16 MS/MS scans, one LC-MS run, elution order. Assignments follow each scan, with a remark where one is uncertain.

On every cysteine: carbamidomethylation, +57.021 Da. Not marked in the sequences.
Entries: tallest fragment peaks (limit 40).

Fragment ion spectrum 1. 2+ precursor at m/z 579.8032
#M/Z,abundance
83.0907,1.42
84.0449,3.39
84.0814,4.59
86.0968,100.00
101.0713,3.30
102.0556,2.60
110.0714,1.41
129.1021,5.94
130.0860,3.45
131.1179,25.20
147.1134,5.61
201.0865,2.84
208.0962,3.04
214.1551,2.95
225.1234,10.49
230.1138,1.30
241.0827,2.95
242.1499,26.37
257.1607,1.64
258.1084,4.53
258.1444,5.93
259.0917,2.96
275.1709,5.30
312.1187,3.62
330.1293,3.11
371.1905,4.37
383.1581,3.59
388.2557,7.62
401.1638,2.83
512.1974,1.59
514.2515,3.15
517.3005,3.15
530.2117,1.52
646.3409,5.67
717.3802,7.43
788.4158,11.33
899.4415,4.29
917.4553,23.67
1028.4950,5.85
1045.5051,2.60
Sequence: IQEAAEELQK - 99%
Fragment annotation:
  86.0968 immonium L/I
  242.1499 b2
  917.4553 y8
  788.4158 y7
  225.1234 b2-17
  388.2557 y3
  717.3802 y6
  129.1021 y1-18
  258.1444 y2-17
  1028.4950 y9-17
  646.3409 y5
  147.1134 y1
  275.1709 y2
  84.0814 immonium K-17
  258.1084 QE internal
  371.1905 b3
  899.4415 y8-18
  312.1187 AEE-18 internal
  130.0860 y1-17
  84.0449 immonium E-18
  101.0713 immonium Q
  514.2515 y9-18^2
  517.3005 y4
  330.1293 AEE internal
  259.0917 EE internal
  214.1551 a2
  241.0827 EE-18 internal
  201.0865 EA internal
  401.1638 EAAE internal
  102.0556 immonium E
  1045.5051 y9
  257.1607 y2-18
  230.1138 QE-28 internal

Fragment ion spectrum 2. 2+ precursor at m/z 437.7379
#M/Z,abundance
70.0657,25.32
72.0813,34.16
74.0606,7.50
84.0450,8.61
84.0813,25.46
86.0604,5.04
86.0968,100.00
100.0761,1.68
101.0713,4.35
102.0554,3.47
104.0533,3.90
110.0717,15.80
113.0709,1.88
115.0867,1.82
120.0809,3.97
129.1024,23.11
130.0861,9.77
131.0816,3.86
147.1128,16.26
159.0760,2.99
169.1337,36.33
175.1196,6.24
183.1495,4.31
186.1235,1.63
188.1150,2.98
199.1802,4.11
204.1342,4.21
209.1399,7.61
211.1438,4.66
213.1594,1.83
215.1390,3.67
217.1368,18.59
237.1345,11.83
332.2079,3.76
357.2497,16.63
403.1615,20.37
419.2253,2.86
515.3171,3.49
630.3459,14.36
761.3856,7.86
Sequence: LMDSAPLK - 99%
Fragment annotation:
  86.0968 immonium L/I
  84.0813 immonium K-17
  70.0657 immonium P
  129.1024 y1-18
  217.1368 a2
  357.2497 y3
  147.1128 y1
  630.3459 y6
  130.0861 y1-17
  761.3856 y7
  211.1438 PL internal
  183.1495 PL-28 internal
  104.0533 immonium M
  131.0816 SA-28 internal
  515.3171 y5
  159.0760 SA internal

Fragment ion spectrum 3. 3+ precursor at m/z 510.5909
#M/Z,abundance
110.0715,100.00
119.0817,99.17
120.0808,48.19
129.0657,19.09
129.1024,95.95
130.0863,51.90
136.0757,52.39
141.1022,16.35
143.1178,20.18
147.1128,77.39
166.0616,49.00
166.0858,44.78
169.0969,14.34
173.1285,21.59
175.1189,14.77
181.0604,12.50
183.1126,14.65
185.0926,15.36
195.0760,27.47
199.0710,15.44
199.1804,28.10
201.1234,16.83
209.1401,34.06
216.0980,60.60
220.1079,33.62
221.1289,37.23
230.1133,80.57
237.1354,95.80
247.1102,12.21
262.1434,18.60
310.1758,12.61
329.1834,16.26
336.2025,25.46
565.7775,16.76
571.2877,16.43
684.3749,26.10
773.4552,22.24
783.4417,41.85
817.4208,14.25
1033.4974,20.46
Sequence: TQVAPSEFHASLDK - 99%
Fragment annotation:
  110.0715 immonium H
  129.1024 y1-18
  230.1133 b2
  147.1128 y1
  130.0863 y1-17
  120.0808 immonium F
  1033.4974 y9
  262.1434 y2
  565.7775 y10^2
  329.1834 b3
  817.4208 y7

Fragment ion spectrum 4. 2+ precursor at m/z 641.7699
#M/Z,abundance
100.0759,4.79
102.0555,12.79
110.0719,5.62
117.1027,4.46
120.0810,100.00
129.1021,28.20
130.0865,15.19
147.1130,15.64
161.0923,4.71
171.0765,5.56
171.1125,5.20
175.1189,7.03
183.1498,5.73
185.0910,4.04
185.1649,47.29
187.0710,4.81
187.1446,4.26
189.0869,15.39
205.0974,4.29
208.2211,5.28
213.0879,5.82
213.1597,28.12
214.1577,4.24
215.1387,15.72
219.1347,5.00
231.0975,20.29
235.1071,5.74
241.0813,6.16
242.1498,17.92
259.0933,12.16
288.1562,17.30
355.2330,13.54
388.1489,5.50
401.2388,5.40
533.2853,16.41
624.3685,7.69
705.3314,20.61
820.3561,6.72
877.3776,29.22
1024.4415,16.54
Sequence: EEFGDGDAWTR - 99%
Fragment annotation:
  120.0810 immonium F
  877.3776 y8
  705.3314 y6
  231.0975 a2
  1024.4415 y9
  533.2853 y4
  102.0555 a1
  259.0933 b2
  175.1189 y1
  820.3561 y7
  241.0813 b2-18
  388.1489 b3-18
  187.0710 DA internal
  205.0974 FG internal

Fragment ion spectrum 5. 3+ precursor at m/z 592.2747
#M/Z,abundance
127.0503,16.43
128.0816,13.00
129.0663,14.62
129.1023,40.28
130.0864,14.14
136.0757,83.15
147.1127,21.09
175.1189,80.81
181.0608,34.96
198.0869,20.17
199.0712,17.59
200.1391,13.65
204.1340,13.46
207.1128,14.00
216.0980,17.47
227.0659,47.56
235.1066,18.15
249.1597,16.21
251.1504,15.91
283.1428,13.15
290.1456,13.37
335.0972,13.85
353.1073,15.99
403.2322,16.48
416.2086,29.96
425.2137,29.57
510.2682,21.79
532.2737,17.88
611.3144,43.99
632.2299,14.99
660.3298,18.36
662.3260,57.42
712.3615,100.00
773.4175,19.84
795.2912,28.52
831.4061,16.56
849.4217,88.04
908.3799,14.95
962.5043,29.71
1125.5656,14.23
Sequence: QDGDSFYIHTTSTFR - 99%
Fragment annotation:
  712.3615 y6
  849.4217 y7
  136.0757 immonium Y
  175.1189 y1
  227.0659 b2-17
  611.3144 y5
  416.2086 y7-18^2
  962.5043 y8
  425.2137 y7^2
  795.2912 b7-18
  510.2682 y4
  235.1066 SF internal
  216.0980 a2
  831.4061 y7-18
  251.1504 IH internal
  632.2299 b6-18
  908.3799 b8-18
  1125.5656 y9
  207.1128 SF-28 internal

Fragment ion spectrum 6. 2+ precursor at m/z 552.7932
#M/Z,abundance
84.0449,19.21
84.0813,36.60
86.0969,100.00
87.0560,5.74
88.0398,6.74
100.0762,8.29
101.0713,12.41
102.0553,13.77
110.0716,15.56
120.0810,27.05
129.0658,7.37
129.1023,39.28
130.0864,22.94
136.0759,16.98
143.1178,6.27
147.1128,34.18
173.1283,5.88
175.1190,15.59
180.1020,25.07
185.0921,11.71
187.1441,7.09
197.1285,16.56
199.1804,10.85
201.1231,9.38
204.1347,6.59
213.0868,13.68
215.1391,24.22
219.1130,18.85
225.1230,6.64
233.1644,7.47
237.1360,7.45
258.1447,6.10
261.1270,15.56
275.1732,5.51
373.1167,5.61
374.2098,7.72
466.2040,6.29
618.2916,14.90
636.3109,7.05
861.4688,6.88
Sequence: LM[Oxidation]IIPDCVK - 99%
Fragment annotation:
  86.0969 immonium L/I
  129.1023 y1-18
  84.0813 immonium K-17
  147.1128 y1
  130.0864 y1-17
  197.1285 b2-64
  261.1270 b2
  618.2916 y5
  374.2098 b3
  88.0398 immonium D
  373.1167 PDC internal

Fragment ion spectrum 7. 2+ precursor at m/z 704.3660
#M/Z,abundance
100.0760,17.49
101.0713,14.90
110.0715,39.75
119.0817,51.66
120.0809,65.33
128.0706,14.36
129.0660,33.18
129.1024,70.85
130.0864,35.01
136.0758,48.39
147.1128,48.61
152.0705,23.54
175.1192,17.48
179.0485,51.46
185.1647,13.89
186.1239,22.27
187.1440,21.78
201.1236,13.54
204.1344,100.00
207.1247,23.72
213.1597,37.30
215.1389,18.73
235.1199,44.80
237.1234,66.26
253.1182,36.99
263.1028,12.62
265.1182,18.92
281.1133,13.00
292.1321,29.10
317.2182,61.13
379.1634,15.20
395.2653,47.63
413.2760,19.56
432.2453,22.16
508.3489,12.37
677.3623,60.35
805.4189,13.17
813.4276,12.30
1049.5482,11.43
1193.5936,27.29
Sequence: ITSGPFQPELYR - 90%
Fragment annotation:
  120.0809 immonium F
  677.3623 y5
  136.0758 immonium Y
  1193.5936 y10
  187.1440 a2
  215.1389 b2
  175.1192 y1
  101.0713 immonium Q
  805.4189 y6
  1049.5482 y8

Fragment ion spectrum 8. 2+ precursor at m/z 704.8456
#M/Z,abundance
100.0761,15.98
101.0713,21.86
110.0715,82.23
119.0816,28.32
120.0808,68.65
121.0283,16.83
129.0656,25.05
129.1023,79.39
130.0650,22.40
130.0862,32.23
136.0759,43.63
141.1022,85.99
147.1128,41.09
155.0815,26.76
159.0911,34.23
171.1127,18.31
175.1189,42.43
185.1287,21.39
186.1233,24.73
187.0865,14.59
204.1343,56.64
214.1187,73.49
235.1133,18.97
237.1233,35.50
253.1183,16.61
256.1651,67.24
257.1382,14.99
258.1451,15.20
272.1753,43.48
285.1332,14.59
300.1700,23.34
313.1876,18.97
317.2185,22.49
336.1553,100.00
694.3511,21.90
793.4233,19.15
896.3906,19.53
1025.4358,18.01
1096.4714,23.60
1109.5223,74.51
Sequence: IWSNDVENLYR - 90%
Fragment annotation:
  1109.5223 y9
  136.0759 immonium Y
  272.1753 a2
  175.1189 y1
  159.0911 immonium W
  300.1700 b2
  694.3511 y5
  793.4233 y6

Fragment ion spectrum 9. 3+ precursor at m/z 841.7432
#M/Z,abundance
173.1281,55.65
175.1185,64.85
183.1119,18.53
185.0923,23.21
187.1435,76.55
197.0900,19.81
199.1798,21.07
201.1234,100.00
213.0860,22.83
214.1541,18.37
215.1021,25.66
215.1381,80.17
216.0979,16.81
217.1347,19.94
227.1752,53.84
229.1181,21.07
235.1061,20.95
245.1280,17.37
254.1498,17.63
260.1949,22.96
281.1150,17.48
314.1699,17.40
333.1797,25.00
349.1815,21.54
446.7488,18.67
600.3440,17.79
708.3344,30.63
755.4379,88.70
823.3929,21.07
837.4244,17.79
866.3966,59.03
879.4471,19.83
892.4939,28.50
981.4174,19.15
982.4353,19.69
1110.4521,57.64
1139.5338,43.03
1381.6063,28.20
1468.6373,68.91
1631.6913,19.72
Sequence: RGDVLTLHYSGTLEDGTPFDSSR - 90%
Fragment annotation:
  755.4379 b7
  1468.6373 y14
  175.1185 y1
  866.3966 y8
  1110.4521 y10
  708.3344 y6
  892.4939 b8
  1381.6063 y13
  349.1815 y3
  1631.6913 y15
  981.4174 y9
  446.7488 b8^2
  245.1280 y2-17

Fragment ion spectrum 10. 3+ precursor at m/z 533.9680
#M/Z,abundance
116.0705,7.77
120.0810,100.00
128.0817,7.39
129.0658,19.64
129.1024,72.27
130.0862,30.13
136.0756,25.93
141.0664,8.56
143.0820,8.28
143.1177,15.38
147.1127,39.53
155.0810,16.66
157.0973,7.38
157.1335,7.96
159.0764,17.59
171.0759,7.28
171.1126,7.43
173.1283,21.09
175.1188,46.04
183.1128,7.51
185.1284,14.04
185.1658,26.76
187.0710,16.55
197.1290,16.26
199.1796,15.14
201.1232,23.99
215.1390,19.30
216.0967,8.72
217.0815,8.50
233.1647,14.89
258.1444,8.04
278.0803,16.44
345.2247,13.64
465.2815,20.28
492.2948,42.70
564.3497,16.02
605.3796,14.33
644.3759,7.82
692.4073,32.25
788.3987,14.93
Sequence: HTLLVGESASLFAVR - 99%
Fragment annotation:
  120.0810 immonium F
  175.1188 y1
  492.2948 y4
  692.4073 y6
  465.2815 b4
  564.3497 b5
  605.3796 y5
  345.2247 y3

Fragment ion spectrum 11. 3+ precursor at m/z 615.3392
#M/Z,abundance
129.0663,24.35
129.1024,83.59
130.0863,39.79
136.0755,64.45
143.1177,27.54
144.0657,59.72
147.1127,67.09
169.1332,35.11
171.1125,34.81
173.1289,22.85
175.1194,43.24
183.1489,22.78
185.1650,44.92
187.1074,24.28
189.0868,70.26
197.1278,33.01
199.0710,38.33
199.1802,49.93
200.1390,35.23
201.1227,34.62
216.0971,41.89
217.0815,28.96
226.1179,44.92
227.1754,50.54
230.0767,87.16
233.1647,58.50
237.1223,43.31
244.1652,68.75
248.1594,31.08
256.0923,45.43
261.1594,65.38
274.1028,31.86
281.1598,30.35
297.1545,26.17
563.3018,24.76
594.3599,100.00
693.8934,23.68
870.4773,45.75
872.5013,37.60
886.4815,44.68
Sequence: DTGLAPQALQNLQHLPK - 90%
Fragment annotation:
  129.1024 y1-18
  189.0868 a2
  244.1652 y2
  147.1127 y1
  256.0923 b3-18
  130.0863 y1-17
  199.0710 b2-18
  274.1028 b3
  217.0815 b2
  297.1545 APQ internal
  693.8934 y12^2

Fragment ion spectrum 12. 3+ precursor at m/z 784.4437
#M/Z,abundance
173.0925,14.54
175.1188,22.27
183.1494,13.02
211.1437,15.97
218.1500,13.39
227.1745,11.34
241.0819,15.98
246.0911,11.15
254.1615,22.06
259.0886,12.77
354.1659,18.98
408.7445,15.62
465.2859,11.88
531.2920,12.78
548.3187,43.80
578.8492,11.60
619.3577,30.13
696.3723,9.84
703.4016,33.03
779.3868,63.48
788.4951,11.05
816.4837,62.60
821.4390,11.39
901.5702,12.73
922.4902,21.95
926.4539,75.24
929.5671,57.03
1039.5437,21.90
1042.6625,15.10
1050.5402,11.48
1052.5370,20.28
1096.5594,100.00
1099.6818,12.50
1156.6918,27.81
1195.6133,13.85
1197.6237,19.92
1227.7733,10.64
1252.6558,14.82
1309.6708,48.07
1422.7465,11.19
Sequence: HLSRQVEAMEKLINLTDILK - 60%
Fragment annotation:
  816.4837 y7
  929.5671 y8
  1309.6708 b11
  703.4016 b6-18
  1052.5370 b9
  408.7445 y7^2
  1042.6625 y9
  465.2859 y8^2
  1422.7465 b12

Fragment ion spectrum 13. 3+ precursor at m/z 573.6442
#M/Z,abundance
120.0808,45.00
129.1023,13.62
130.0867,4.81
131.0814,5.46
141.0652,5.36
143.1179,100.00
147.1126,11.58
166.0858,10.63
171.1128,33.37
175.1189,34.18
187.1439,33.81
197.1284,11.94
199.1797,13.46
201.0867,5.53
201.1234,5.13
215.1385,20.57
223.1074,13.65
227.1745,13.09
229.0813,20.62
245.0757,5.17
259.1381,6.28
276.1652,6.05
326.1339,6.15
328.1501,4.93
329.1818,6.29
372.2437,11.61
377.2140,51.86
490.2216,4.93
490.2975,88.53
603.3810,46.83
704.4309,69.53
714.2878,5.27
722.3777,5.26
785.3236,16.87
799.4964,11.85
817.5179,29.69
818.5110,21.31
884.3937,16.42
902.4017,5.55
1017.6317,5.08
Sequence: GLGTDEETVLTILTTR - 99%
Fragment annotation:
  143.1179 a2
  490.2975 y4
  704.4309 y6
  377.2140 y3
  603.3810 y5
  175.1189 y1
  187.1439 LT-28 internal
  171.1128 b2
  817.5179 y7
  215.1385 LT internal
  785.3236 b8-18
  884.3937 b9-18
  199.1797 IL-28 internal
  227.1745 IL internal
  197.1284 LT-18 internal
  799.4964 y7-18
  329.1818 b4
  259.1381 y2-17
  276.1652 y2
  902.4017 b9
  245.0757 DE internal
  201.1234 TV internal
  1017.6317 y9

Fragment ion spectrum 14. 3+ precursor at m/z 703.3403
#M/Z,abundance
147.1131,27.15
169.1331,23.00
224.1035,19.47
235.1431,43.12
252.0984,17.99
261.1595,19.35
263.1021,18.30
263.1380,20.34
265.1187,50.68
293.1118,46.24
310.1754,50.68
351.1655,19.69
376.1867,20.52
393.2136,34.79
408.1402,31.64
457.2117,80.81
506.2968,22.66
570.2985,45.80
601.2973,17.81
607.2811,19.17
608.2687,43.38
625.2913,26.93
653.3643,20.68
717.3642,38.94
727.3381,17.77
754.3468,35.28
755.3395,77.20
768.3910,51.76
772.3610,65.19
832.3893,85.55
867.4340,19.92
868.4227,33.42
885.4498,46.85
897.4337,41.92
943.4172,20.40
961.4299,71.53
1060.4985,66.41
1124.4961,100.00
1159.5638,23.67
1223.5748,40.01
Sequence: NGPVEGAFIVYEDFLM[Oxidation]YK - 99%
Fragment annotation:
  1124.4961 y8
  832.3893 y6
  457.2117 y3
  755.3395 b8-17
  961.4299 y7
  1060.4985 y8-64
  772.3610 b8
  768.3910 y6-64
  265.1187 YE-28 internal
  310.1754 y2
  885.4498 b9
  293.1118 YE internal
  570.2985 y4
  608.2687 b7-17
  235.1431 VY-28 internal
  897.4337 y7-64
  1223.5748 y9
  717.3642 y5
  754.3468 b8-18
  393.2136 y3-64
  868.4227 b9-17
  408.1402 YED internal
  147.1131 y1
  625.2913 b7
  1159.5638 y9-64
  506.2968 y4-64
  653.3643 y5-64
  376.1867 DFL internal
  943.4172 y7-18
  263.1380 VY internal
  867.4340 b9-18
  351.1655 b4-17
  261.1595 FI internal
  607.2811 b7-18
  263.1021 DF internal
  252.0984 b3-17
  601.2973 PVEGAF internal

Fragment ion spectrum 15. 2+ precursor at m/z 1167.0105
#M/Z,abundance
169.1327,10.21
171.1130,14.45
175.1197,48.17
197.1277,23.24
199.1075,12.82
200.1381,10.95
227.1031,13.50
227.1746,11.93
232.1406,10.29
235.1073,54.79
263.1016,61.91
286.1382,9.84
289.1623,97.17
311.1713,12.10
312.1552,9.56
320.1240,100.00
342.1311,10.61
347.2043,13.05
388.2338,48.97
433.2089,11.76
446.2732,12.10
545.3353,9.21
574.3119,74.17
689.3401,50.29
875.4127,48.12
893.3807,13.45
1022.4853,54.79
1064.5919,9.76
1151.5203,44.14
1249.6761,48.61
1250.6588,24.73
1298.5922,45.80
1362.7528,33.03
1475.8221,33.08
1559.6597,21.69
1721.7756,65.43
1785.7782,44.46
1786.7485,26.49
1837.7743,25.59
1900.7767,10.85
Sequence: DFGIDPENM[Oxidation]FEFWDWVGGR - 90%
Fragment annotation:
  320.1240 b3
  289.1623 y3
  574.3119 y5
  1721.7756 y14-64
  263.1016 b2
  235.1073 a2
  1022.4853 y8
  689.3401 y6
  388.2338 y4
  175.1197 y1
  875.4127 y7
  1298.5922 y10
  1785.7782 y14
  1151.5203 y9
  1559.6597 y12
  171.1130 GI internal
  227.1031 PE internal
  893.3807 y14^2
  199.1075 PE-28 internal
  433.2089 b4
  1900.7767 y15
  342.1311 DPE internal
  232.1406 y2
  286.1382 GID internal

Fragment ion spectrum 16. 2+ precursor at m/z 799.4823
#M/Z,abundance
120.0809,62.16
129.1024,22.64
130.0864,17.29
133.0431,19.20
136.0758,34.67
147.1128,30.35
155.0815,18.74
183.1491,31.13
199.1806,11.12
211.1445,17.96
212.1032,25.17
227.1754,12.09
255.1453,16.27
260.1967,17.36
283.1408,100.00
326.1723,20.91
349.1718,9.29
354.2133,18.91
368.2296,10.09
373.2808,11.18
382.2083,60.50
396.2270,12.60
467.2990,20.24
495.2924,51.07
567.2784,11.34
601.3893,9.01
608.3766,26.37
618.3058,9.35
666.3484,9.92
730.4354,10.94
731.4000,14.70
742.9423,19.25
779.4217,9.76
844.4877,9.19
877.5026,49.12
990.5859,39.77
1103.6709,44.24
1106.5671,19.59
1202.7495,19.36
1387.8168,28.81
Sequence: IPGGAVLIFEVELLK - 99%
Fragment annotation:
  283.1408 PGGA internal
  120.0809 immonium F
  382.2083 PGGAV internal
  495.2924 b6
  877.5026 y7
  1103.6709 y9
  990.5859 y8
  183.1491 a2
  147.1128 y1
  1387.8168 y13
  608.3766 b7
  212.1032 PGG internal
  129.1024 y1-18
  467.2990 a6
  1202.7495 y10
  742.9423 y14^2
  155.0815 PG internal
  211.1445 b2
  260.1967 y2
  130.0864 y1-17
  396.2270 b5
  227.1754 LI internal
  373.2808 y3
  199.1806 LI-28 internal
  730.4354 y6
  368.2296 a5
  601.3893 y5

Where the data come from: Organism: Taeniopygia guttata. Conditions of this sample: run type: fraction series; extract: RIPA buffer protein extract, SDS-PAGE in-gel tryptic digest. Digestion enzyme: trypsin. Data were collected with HCD fragmentation on Q Exactive.